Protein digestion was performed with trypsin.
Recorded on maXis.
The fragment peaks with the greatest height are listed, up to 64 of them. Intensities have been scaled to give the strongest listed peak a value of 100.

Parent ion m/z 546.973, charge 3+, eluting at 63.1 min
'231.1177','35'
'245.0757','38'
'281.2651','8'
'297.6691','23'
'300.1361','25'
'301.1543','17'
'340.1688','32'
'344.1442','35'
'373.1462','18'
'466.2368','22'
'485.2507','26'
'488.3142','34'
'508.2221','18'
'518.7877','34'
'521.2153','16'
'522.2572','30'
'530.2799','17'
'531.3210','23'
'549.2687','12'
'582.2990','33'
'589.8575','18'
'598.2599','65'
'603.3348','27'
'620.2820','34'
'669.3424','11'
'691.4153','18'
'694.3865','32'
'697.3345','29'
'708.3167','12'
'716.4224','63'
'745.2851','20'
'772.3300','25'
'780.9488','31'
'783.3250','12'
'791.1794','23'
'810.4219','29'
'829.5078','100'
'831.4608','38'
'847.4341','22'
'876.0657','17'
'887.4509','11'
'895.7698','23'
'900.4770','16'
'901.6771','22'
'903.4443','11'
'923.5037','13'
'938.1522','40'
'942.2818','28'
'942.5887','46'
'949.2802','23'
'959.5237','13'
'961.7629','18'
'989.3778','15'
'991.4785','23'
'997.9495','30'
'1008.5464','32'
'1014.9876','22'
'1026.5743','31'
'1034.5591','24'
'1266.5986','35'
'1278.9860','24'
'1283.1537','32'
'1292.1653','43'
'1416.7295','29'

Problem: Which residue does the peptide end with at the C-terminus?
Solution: Lysine [K].

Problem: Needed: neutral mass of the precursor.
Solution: Neutral mass = 3 × (m/z − 1.00728) = 1637.897 Da.

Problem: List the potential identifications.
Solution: DPFTHVLLLDEVIK (firm, 99%)

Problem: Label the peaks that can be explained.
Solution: 488.31 [y4], 603.33 [y5 +D], 716.42 [y6 +L], 829.51 [y7 +L], 942.59 [y8 +L], 589.86 [y10^2+ +HV], 598.26 [b5], 697.33 [b6 +V], 810.42 [b7 +L], 923.50 [b8 +L], 518.79 [b9^2+ +L], 340.17 [b6-H2O^2+], 669.34 [a6], 344.14 [int DEV], 485.25 [int FTHV]

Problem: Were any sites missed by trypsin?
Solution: None were missed.

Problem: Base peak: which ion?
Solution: For m/z 829.5078, the assignment is y7: the last 7 residues (LLDEVIK), charge 1+.

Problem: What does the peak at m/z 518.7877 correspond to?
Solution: That peak, m/z 518.7877, is b9^2+: the first 9 residues (DPFTHVLLL), charge 2+.

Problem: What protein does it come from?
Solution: Conserved oligomeric Golgi complex subunit 5 (COG5, Q9C9V9), residues 355 to 368 (not unique: other genes encoding it, 1).